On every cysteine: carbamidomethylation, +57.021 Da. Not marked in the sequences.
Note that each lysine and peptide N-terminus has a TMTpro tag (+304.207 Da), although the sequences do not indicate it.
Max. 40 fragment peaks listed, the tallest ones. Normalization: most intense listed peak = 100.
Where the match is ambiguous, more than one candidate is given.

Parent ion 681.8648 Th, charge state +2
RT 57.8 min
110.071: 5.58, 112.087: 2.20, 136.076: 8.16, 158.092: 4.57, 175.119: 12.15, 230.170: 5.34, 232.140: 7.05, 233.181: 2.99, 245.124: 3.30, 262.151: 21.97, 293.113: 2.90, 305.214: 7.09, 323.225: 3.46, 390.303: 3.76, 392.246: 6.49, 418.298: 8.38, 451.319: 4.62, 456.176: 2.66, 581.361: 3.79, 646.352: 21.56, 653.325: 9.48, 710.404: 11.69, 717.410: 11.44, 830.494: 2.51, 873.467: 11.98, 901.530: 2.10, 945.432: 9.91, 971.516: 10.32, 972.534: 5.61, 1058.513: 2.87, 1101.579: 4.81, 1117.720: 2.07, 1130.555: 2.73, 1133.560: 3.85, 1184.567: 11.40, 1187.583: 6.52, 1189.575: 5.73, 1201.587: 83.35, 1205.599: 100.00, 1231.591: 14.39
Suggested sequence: IYEYVESR, near certain, 99%
Modified residues: only the fixed ones; Formula: C56[13C]7H96N12[15N]2O19; Precursor error: -0.1 ppm; Matched intensity: 29%; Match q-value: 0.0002; Protein: U4/U6 small nuclear ribonucleoprotein Prp31 (Prpf31, A6KS26); Residues: 204-211; Observed mass: 1361.715 Da; Residues whose order the peaks leave open: none
Fragment ions:
110.071: 5.58 = unassigned, 112.087: 2.20 = imm(R-NH3), 136.076: 8.16 = imm(Y), 158.092: 4.57 = y1-NH3, 175.119: 12.15 = y1, 230.170: 5.34 = unassigned, 232.140: 7.05 = unassigned, 233.181: 2.99 = unassigned, 245.124: 3.30 = y2-NH3, 262.151: 21.97 = y2, 293.113: 2.90 = unassigned, 305.214: 7.09 = intact tag, 323.225: 3.46 = unassigned, 390.303: 3.76 = a1, 392.246: 6.49 = unassigned, 418.298: 8.38 = b1, 451.319: 4.62 = unassigned, 456.176: 2.66 = internal YEY, 581.361: 3.79 = b2, 646.352: 21.56 = unassigned, 653.325: 9.48 = y5, 710.404: 11.69 = b3, 717.410: 11.44 = unassigned, 830.494: 2.51 = unassigned, 873.467: 11.98 = b4, 901.530: 2.10 = unassigned, 945.432: 9.91 = y7, 971.516: 10.32 = unassigned, 972.534: 5.61 = b5, 1058.513: 2.87 = unassigned, 1101.579: 4.81 = b6, 1117.720: 2.07 = unassigned, 1130.555: 2.73 = unassigned, 1133.560: 3.85 = unassigned, 1184.567: 11.40 = unassigned, 1187.583: 6.52 = unassigned, 1189.575: 5.73 = unassigned, 1201.587: 83.35 = unassigned, 1205.599: 100.00 = unassigned, 1231.591: 14.39 = unassigned

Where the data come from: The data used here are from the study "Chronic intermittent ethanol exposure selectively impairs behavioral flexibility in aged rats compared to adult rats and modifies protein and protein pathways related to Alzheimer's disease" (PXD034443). The sample is from Rattus norvegicus. The sample: material: hippocampus; time: aged (70 weeks old at start); tmt mix: ethanol gavage and water gavage rats; fraction: 22. Digest: trypsin. Measured on Q Exactive HF.